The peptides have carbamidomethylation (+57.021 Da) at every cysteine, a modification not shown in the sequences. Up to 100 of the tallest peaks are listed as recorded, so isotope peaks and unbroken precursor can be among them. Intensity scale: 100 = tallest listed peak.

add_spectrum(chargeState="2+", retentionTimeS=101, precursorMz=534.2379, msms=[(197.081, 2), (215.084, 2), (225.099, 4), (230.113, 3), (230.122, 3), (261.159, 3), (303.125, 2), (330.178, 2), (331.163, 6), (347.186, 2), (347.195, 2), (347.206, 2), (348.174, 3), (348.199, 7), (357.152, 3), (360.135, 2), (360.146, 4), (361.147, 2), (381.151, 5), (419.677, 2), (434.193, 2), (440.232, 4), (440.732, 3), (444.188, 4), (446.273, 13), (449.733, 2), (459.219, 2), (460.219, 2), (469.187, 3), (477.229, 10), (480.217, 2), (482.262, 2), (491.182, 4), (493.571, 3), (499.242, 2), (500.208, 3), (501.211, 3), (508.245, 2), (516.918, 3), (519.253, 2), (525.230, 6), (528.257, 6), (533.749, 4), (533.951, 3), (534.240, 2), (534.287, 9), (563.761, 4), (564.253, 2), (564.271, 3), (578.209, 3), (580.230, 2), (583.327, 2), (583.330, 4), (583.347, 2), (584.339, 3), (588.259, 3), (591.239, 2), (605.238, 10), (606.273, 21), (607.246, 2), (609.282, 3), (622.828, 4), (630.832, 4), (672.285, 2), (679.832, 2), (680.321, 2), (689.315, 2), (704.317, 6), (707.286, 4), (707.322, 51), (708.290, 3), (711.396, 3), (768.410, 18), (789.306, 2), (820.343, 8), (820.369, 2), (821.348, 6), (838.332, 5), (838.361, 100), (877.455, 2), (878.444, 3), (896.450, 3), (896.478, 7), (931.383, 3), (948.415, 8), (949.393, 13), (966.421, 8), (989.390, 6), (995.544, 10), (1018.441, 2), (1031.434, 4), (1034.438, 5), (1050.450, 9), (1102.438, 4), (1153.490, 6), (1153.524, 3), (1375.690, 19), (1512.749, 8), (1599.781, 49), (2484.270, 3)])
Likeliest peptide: TQMTEESNK
Chance of being right: 99%
Molecular formula: C41H70N12O19S
Explained intensity: 43%
Bond coverage: 6 of 8
Precursor neutral mass: 1066.461 Da
Order not shown by the fragments: E6-S7, N8-K9
Marked peaks: 230.113: b2, 261.159: y2, 330.178: y3-H2O, 331.163: y3-NH3, 419.677: y7^2, 444.188: b4-H2O, 459.219: y4-H2O, 477.229: y4, 491.182: internal-MTEE, 525.230: precursor-H2O^2, 534.240: precursor^2, 588.259: y5-H2O, 591.239: b5, 606.273: y5, 689.315: y6-H2O, 707.322: y6, 789.306: b7-H2O, 820.343: y7-H2O, 821.348: y7-H2O iso1, 838.361: y7, 948.415: y8-H2O, 949.393: y8-NH3, 966.421: y8

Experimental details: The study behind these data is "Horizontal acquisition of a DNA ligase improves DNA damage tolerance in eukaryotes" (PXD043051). The sample was taken from Adineta vaga. Experimental condition: material: whole animal soluble protein extract. The enzyme used for digestion was trypsin. Measured on timsTOF Pro.